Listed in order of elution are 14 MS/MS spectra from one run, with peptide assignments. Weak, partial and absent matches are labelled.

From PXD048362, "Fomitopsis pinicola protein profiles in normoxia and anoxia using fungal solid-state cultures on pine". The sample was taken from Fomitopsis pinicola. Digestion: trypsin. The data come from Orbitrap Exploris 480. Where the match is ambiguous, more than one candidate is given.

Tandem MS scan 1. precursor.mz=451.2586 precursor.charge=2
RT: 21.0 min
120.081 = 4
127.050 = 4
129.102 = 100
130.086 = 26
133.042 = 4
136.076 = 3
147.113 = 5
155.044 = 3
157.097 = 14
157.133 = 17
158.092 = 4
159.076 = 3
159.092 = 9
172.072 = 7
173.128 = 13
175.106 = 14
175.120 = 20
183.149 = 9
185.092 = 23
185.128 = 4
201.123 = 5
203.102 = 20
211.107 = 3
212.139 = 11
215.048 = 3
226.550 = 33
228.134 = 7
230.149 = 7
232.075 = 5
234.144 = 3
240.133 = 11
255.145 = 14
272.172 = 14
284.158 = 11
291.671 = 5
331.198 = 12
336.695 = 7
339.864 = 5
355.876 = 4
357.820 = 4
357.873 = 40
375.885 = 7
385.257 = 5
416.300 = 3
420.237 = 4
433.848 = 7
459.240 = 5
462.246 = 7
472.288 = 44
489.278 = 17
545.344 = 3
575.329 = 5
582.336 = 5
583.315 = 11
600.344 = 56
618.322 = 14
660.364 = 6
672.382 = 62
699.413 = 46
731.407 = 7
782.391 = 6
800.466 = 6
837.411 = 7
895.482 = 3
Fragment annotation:
175.120 y1
272.172 y2
385.257 y3
472.288 y4
600.344 y5
699.413 y6
800.466 y7
203.102 b2
158.092 y1-NH3
255.145 y2-NH3
228.134 y4-NH3^2
582.336 y5-H2O
583.315 y5-NH3
291.671 y5-H2O^2
185.092 b2-H2O
284.158 b3-H2O
175.106 a2
Sequences that fit:
1. TTVQSLPR - 99%
Modifications: none | Explained intensity: 36% | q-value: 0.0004
Probable co-eluting peptide: KVAC(cam)IGAWHPSK (3+), giving y1 147.113, y2 234.144, y3 331.198, b4 459.240, y7 782.391, y8 895.482

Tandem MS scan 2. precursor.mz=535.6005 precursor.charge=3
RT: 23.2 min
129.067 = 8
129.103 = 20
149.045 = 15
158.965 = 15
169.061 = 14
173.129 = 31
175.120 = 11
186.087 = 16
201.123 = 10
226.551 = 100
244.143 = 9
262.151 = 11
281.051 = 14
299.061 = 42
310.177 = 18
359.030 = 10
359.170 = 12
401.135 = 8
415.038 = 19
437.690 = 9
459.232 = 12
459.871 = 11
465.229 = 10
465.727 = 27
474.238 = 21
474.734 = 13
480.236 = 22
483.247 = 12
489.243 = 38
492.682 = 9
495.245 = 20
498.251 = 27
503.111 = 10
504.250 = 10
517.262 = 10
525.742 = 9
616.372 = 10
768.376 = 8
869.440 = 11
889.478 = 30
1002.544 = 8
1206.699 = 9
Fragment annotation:
616.372 y5
889.478 y8
1002.544 y9
186.087 b2
129.103 y1-H2O
169.061 b2-NH3
Sequences that fit:
1. GQAGDSSISADAIREK - 90%
Modifications: none | Explained intensity: 14% | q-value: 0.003

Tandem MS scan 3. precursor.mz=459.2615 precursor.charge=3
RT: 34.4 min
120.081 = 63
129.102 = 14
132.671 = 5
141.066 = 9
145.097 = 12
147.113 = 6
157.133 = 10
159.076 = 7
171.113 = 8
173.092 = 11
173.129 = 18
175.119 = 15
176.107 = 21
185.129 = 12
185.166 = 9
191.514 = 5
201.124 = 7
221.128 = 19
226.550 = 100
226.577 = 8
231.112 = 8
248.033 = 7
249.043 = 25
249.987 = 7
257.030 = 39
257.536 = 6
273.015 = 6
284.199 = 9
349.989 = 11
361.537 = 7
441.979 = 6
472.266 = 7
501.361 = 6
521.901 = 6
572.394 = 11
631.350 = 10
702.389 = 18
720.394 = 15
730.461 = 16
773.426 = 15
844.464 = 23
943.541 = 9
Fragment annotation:
147.113 y1
631.350 y5
702.389 y6
773.426 y7
844.464 y8
472.266 y9^2
129.102 y1-H2O
231.112 b2-H2O
221.128 a2
284.199 ALV internal
120.081 immonium F
Sequences that fit:
1. FTALVAAAQAERK - 99%
Modifications: none | Explained intensity: 31% | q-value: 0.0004

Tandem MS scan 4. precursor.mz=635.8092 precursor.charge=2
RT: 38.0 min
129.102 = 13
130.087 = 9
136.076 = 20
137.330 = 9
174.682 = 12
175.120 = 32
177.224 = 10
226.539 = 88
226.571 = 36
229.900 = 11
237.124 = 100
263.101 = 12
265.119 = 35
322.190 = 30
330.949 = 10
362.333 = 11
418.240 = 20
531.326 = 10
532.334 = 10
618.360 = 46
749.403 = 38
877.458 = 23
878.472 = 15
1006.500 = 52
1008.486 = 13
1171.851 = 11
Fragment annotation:
175.120 y1
418.240 y4
531.326 y5
618.360 y6
749.403 y7
877.458 y8
1006.500 y9
265.119 b2
237.124 a2
136.076 immonium Y
Sequences that fit:
1. TYEQMSLATAR - 99%
Modifications: none | Explained intensity: 56% | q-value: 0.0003

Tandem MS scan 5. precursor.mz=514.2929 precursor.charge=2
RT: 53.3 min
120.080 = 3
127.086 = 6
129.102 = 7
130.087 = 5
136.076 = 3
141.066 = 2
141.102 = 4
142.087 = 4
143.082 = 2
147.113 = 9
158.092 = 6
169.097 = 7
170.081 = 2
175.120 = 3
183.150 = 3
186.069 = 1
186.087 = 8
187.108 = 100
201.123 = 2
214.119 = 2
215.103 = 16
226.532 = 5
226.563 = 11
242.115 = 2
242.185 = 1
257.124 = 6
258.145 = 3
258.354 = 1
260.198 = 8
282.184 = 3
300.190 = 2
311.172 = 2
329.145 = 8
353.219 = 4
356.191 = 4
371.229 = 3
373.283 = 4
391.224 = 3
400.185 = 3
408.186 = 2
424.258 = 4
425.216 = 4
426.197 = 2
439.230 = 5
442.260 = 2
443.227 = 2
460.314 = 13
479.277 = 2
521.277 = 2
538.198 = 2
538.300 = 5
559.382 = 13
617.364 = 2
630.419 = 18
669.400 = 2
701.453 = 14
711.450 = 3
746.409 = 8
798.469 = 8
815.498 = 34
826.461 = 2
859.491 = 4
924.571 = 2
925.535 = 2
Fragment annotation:
175.120 y1
617.364 y5
746.409 y6
859.491 y7
169.097 b2
282.184 b3
158.092 y1-NH3
141.102 a2
Sequences that fit:
1. APLEDTLLR - 90%
Modifications: none | Explained intensity: 9% | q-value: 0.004

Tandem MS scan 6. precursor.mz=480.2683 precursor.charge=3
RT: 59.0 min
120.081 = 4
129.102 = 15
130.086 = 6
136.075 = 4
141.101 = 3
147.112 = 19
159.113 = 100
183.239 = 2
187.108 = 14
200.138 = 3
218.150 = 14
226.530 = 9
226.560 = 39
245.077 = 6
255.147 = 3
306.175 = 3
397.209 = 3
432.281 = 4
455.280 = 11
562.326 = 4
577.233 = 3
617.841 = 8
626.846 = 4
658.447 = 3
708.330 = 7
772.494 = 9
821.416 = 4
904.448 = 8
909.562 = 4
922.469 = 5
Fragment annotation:
147.112 y1
218.150 y2
432.281 y4
658.447 y6
772.494 y7
909.562 y8
455.280 y8^2
562.326 y10^2
626.846 y11^2
187.108 b2
129.102 y1-H2O
130.086 y1-NH3
200.138 y2-H2O
617.841 y11-H2O^2
159.113 a2
245.077 ED internal
Sequences that fit:
1. SVEDVHNLLTIAK - 99%
Modifications: none | Explained intensity: 70% | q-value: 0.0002

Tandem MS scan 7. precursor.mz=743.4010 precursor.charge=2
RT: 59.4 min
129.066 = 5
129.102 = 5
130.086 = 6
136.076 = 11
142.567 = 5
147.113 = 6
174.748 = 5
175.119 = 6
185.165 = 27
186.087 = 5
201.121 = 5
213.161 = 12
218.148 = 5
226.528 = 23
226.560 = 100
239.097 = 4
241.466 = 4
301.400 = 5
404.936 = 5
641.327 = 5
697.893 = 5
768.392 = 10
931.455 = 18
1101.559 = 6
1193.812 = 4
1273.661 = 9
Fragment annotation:
147.113 y1
218.148 y2
768.392 y7
931.455 y8
1101.559 y10
213.161 b2
129.102 y1-H2O
130.086 y1-NH3
201.121 y2-NH3
185.165 a2
136.076 immonium Y
Sequences that fit:
1. VIATGIYSTFQSAK - 90%
Modifications: none | Explained intensity: 37% | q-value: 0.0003

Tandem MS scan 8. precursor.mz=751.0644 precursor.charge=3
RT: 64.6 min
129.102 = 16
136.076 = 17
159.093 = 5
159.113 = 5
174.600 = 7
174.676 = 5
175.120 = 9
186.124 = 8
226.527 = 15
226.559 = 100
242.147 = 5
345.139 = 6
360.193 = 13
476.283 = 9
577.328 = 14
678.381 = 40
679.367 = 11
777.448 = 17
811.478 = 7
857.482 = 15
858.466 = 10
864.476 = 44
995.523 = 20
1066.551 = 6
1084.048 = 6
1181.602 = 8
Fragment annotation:
175.120 y1
476.283 y4
577.328 y5
678.381 y6
777.448 y7
864.476 y8
995.523 y9
1066.551 y10
1181.602 y11
186.124 b2
811.478 b8-NH3
360.193 PYV internal
136.076 immonium Y
Sequences that fit:
1. GKPYVLLGGGQDAMSVTTTSLR - 90%
Modifications: none | Explained intensity: 51% | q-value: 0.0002

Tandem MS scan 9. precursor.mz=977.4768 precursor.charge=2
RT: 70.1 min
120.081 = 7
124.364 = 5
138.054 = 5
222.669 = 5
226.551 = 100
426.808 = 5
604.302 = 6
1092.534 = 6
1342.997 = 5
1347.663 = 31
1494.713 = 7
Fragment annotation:
604.302 y6
1092.534 y11
1347.663 y14
1494.713 b15
120.081 immonium F
Sequences that fit:
1. VVTC(cam)FPSANGFAVGSVEGR - 60%

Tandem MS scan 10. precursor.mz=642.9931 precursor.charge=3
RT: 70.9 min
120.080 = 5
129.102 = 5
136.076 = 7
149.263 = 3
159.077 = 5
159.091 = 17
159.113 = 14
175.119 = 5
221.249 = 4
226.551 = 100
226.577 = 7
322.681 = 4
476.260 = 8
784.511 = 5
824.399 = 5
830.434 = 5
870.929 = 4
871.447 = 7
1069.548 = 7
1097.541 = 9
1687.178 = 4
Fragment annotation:
175.119 y1
476.260 y4
322.681 y6^2
830.434 y7
870.929 y16^2
1097.541 b11
159.113 a2
1069.548 a11
120.080 immonium F
159.091 immonium W
Sequences that fit:
1. SVSADRGPPMVWPAPFGR - 90%
Modifications: none | Explained intensity: 34% | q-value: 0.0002

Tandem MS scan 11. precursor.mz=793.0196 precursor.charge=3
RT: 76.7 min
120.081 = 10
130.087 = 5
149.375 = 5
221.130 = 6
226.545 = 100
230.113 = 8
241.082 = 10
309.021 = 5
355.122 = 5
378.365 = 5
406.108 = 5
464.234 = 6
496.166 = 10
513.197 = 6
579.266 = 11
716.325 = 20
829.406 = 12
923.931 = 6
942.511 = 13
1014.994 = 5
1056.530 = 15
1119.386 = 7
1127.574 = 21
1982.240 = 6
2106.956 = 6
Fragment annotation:
464.234 y4
579.266 y5
716.325 y6
829.406 y7
1056.530 y9
1127.574 y10
923.931 y16^2
130.087 y1-NH3
241.082 b2-NH3
513.197 b5-H2O
1119.386 b10-H2O
230.113 a2
120.081 immonium F
Sequences that fit:
1. QEDGTFNDDDLANLLHDSTEK - 90%
Modifications: none | Explained intensity: 45% | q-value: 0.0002

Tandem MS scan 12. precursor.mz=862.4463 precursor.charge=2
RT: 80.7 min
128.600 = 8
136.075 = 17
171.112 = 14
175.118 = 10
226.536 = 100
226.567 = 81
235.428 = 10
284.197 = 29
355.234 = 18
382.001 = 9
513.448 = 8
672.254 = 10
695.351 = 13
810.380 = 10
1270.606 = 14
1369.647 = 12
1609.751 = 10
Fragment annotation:
695.351 y6
810.380 y7
1270.606 y12
1369.647 y13
171.112 b2
284.197 b3
355.234 b4
Sequences that fit:
1. AVLAVNGFAADGNMFVK - 90%
Modifications: none | Explained intensity: 29% | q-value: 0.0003

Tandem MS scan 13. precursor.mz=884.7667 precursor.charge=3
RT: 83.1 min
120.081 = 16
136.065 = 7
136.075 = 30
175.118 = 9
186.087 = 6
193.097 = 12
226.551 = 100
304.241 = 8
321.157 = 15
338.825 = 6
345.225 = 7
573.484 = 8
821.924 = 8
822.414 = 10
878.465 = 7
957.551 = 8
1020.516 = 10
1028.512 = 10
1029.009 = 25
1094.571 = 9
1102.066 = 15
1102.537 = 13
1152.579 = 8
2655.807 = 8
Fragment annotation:
175.118 y1
345.225 y3
957.551 y9
821.924 y15^2
878.465 y16^2
1028.512 y19^2
1102.066 y20^2
1152.579 y21^2
186.087 b3
120.081 immonium F
136.075 immonium Y
1029.009 y19^2 M+1
Sequences that fit:
1. GAGYTFGQDISEAFNHNNGLTLVAR - 90%
Modifications: none | Explained intensity: 42% | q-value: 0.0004

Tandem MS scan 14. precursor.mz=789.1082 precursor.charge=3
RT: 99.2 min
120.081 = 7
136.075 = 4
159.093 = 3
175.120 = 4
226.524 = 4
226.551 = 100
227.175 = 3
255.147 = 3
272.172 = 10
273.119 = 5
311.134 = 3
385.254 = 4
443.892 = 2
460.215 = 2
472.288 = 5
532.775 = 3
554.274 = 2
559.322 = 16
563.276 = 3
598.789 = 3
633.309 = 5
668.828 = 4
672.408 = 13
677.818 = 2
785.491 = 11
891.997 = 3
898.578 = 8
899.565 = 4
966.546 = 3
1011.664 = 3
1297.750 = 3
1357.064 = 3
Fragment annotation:
175.120 y1
272.172 y2
385.254 y3
472.288 y4
559.322 y5
672.408 y6
785.491 y7
898.578 y8
1011.664 y9
273.119 b3
255.147 y2-NH3
Sequences that fit:
1. NGTPNGLETALGASALLLLSSLPR - 90%
Modifications: none | Explained intensity: 33% | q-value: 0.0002